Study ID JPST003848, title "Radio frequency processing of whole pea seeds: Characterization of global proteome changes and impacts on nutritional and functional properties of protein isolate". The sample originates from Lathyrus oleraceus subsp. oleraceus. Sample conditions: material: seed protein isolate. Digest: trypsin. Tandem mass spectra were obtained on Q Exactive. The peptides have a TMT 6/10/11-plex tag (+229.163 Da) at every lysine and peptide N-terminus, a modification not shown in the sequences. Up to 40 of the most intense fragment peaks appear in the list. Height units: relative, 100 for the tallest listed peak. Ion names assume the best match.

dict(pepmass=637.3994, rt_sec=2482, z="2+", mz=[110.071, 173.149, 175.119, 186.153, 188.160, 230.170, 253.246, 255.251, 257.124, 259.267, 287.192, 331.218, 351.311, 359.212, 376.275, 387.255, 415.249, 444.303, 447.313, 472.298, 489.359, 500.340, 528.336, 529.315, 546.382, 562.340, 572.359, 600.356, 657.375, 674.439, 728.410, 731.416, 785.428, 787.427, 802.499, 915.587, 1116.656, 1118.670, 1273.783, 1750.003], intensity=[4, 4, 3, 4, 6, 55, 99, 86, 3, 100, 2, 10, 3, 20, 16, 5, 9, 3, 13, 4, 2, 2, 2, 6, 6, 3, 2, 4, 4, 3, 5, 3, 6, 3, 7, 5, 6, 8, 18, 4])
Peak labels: y1 at 376.275, y2 at 489.359, y3 at 546.382, y4 at 674.439, y6 at 802.499, y7 at 915.587, b1 at 359.212, b2 at 472.298, b3 at 529.315, b4 at 600.356, b5 at 728.410, b6 at 785.428, a1 at 331.218, a2 at 444.303, a4 at 572.359, precursor at 1273.783, whole tag at 230.170
Sequence: EIGAQGLK
Assignment confidence: 0.99
PTMs: only the fixed ones
Mass error: +2.8 ppm
Share of listed intensity explained: 31%
Bond coverage: 7 of 7
Protein: peptidylprolyl isomerase (KIW84_046116, A0A9D4XQM5)
Location: 35-42
Measured neutral mass: 1272.784 Da